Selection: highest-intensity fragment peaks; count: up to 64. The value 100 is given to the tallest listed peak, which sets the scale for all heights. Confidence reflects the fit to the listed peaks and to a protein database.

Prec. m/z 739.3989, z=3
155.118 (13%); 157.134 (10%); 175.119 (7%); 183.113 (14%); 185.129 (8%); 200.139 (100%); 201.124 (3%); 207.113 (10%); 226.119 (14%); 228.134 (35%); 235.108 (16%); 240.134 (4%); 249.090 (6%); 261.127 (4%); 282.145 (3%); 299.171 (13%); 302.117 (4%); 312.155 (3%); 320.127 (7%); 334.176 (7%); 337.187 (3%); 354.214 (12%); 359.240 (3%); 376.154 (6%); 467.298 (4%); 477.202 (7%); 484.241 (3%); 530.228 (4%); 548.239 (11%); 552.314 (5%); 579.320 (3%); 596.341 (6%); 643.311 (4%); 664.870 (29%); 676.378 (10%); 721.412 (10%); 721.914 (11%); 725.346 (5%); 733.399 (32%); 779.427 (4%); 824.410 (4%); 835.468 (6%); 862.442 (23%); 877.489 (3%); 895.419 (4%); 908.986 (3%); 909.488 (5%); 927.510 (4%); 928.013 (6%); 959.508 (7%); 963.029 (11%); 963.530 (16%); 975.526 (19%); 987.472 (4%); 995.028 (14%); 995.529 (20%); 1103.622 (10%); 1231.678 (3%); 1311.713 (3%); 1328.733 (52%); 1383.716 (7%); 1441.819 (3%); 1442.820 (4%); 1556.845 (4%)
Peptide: NIATM(+15.99)LDIPQKLEGPGYALR
Conf.: 99%
Modifications: oxidation on M5
Precursor mass error: +3.5 ppm
Cleavages seen: 16 of 19
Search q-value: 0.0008
Source protein: Methyl-coenzyme M reductase I subunit beta (mcrB, O27236)
Precursor neutral mass: 2215.175 Da
Cleavage: one end was not made by the enzyme
Order not shown by the fragments: N1-I2, G16-Y17, A18-L19
Peaks accounted for:
mz,ion
175.119,y1
359.240,y3
579.320,y5
676.378,y6
733.399,y7
862.442,y8
975.526,y9
1103.622,y10
552.314,y10^2
1231.678,y11
1328.733,y12
664.870,y12^2
1441.819,y13
721.412,y13^2
1556.845,y14
835.468,y15^2
908.986,y16^2
959.508,y17^2
995.028,y18^2
228.134,b2
299.171,b3
1311.713,y12-NH3
927.510,y17-CH4SO^2
963.029,y18-CH4SO^2
282.145,b3-NH3
530.228,b5-NH3
596.341,b6-CH4SO
643.311,b6-NH3
200.139,a2
157.134,int IA-CO
185.129,int IA
207.113,int YA-CO
226.119,int PQ
235.108,int YA
249.090,int TM(+15.99)
261.127,int M(+15.99)L
302.117,int ATM(+15.99)-H2O
320.127,int ATM(+15.99)
354.214,int PQK
376.154,int M(+15.99)LD
467.298,int IPQK
477.202,int TM(+15.99)LD
721.914,y13^2 iso1
909.488,y16^2 iso1
928.013,y17-CH4SO^2 iso1
963.530,y18-CH4SO^2 iso1
995.529,y18^2 iso1
1442.820,y13 iso1

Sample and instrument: Sample conditions: organism: SEM1b microbial consortium (Ruminiclostridium thermocellum, Coprothermobacter proteolyticus, Methanothermobacter thermautotrophicus and others); material: cells from culture; medium: spruce cellulose medium; time: 38 h. Digest: trypsin. Instrument and fragmentation method: Q Exactive, HCD.